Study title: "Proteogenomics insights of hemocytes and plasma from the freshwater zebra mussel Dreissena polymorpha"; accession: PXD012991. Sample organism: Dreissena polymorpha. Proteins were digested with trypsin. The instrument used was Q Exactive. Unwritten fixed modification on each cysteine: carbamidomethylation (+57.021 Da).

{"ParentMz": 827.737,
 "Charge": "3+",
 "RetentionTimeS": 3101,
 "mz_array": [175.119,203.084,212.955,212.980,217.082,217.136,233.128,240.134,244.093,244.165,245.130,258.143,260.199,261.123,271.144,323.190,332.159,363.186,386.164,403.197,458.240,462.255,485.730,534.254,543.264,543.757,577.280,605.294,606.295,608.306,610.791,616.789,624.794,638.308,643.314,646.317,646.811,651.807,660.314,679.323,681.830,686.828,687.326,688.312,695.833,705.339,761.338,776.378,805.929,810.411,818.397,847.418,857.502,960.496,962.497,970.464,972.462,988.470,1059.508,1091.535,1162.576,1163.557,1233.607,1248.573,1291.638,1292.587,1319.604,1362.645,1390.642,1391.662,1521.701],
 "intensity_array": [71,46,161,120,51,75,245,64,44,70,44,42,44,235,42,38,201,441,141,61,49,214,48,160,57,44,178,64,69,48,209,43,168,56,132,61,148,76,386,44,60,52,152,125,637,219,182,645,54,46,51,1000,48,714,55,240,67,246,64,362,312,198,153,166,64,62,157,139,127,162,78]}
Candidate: VKADRDESSPYAAMLAAQDVSEK
How sure: 99%
Competing matches: none
Elemental formula: C104H169N29O39S; Theoretical neutral mass: 2480.1853 Da; Explained intensity: 75%; Bonds covered: 12 of 22; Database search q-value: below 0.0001; Observed mass: 2480.189 Da; Order not fixed by the main ion series: V1-S9, S21-K23
Explained peaks:
847.42: y8
960.50: y9
776.38: y7
695.83: b13 2+
363.19: y3
660.31: b12 2+
1091.54: y10
1162.58: y11
988.47: b9
233.13: PY-CO internal
970.46: b9-H2O
261.12: PY internal
705.34: y6
462.26: y4
332.16: PYA internal
577.28: y5
624.79: b11 2+
1248.57: b11
534.25: b10-H2O 2+
1319.60: b12
1233.61: y12
687.33: y6-H2O
386.16: AAQD internal
1390.64: b13
688.31: y6-NH3
1521.70: b14
651.81: b12-NH3 2+
217.14: ML-CO internal
403.20: PYAA internal
543.26: b10 2+
686.83: b13-H2O 2+
217.08: ES internal
485.73: b9-H2O 2+
608.31: y12-H2O 2+
203.08: AM internal
245.13: ML internal
244.09: QD internal
258.14: y2-H2O